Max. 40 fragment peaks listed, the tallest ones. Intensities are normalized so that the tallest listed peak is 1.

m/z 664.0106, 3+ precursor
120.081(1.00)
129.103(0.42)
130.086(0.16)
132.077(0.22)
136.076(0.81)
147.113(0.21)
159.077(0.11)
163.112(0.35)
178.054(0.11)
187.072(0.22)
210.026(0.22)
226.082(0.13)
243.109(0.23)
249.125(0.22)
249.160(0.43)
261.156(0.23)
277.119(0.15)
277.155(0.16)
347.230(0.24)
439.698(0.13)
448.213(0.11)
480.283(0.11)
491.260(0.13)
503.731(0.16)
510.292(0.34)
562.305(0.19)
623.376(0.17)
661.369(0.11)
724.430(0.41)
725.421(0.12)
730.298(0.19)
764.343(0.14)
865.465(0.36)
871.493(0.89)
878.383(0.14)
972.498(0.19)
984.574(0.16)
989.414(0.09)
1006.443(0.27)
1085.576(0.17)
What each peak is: 147.113 (y1 +K), 347.230 (y3 +SI), 510.292 (y4 +Y), 623.376 (y5 +I), 724.430 (y6 +T), 871.493 (y7 +F), 984.574 (y8 +I), 277.155 (b2 +YL), 764.343 (b6), 878.383 (b7 +N), 439.698 (b7++), 1006.443 (b8 +Q), 503.731 (b8++), 129.103 (y1-H2O), 130.086 (y1-NH3), 989.414 (b8-NH3), 249.160 (a2), 243.109 (internal NQ), 249.125 (internal FT), 120.081 (imm(F)), 136.076 (imm(Y))
Putative IDs: {"YLKDN(deam)ENQIFTIYSIK": "good"}
Elemental formula: C92H140N20O29 | Explained intensity: 66% | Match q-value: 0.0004 | Order not fixed by the main ion series: Y1-L2, K3-E6, S14-I15

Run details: enzyme=trypsin. Instrument: Q Exactive (fragmentation by HCD).